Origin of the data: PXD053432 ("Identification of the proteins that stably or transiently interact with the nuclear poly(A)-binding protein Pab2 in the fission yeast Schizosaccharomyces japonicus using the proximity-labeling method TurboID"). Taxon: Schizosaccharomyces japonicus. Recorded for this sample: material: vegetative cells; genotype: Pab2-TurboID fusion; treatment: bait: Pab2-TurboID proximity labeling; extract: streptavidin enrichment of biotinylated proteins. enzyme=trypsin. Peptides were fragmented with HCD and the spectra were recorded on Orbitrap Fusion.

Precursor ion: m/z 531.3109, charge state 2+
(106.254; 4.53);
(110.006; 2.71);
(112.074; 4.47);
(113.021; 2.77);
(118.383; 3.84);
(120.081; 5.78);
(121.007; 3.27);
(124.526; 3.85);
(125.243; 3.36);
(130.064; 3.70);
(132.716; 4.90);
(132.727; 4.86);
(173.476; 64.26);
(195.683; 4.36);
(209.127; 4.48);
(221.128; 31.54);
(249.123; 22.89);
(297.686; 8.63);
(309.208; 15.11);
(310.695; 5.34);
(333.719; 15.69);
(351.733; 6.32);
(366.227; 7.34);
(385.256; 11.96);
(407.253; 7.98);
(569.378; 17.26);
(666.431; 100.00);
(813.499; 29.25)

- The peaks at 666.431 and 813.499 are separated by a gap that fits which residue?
  Observed 147.068, residue mass 147.068, matched to phenylalanine (F).

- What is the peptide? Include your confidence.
  1) TFFPAIPLR - 99%

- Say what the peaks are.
  120.081  F immonium
221.128  a2
249.123  b2
333.719  y6(2+)
385.256  y3
407.253  y7(2+)
569.378  y5
666.431  y6
813.499  y7

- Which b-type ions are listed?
  b2.